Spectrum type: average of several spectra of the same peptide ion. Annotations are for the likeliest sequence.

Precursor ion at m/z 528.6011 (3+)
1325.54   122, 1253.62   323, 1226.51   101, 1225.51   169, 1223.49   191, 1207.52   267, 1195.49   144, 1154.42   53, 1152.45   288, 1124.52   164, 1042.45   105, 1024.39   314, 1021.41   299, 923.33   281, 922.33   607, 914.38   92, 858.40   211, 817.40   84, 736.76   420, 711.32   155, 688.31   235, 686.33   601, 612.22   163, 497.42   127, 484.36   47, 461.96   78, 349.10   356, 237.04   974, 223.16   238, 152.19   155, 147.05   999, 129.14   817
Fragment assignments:
129.14: y(1)-H2O
147.05: y(1)
349.10: y(3)
914.38: y(8)-NH3
1021.41: b(8)
1042.45: y(9)-NH3
Call: ITYFQDRPDVMAK
Probability correct: 90%
Mods: none; Calculated mass: 1582.7814 Da; Backbone bonds with an ion: 3 of 12; Residues whose order the peaks leave open: I1-P8, D9-V10, M11-A12

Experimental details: Sampled organism(s): Zea mays. Frag. method: HCD. Fragment m/z values are accurate only to about 0.5.